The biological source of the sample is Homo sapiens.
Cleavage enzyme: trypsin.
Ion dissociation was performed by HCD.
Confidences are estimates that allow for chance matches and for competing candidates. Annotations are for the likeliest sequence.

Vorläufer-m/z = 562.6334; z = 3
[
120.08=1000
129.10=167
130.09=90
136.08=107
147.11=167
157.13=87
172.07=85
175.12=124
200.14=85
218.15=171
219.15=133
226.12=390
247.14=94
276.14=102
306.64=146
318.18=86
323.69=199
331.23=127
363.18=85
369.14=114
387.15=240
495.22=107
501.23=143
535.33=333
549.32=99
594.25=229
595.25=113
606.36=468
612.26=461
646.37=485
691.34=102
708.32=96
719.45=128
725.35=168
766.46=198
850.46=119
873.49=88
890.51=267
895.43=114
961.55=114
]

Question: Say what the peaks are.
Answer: y1 +K (147.11), y2 +A (218.15), y3 +L (331.23), y5 +GF (535.33), y6 +A (606.36), y7 +L (719.45), y9 +GN (890.51), y10 +A (961.55), b3 +QEE (387.15), b5 +PQ (612.26), b6 +L (725.35), y1-H2O (129.10), y1-NH3 (130.09), y2-H2O (200.14), y9-NH3 (873.49), b3-H2O (369.14), b5-H2O (594.25), b6-NH3 (708.32), internal GN (172.07), internal PQ (226.12), internal AGF (276.14), internal GFL (318.18), imm. F (120.08)

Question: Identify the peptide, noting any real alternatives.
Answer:
  QEEPQLAGNLAGFLAK (confident)

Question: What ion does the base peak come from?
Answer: m/z 120.08 is imm. F: the immonium ion of phenylalanine.

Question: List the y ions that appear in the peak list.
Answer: y1, y2, y3, y5, y6, y7, y9 and y10.

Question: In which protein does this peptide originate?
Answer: Ras-related protein Rab-44 (RAB44, Q7Z6P3), residues 178 to 193.

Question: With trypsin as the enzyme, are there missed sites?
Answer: No, none.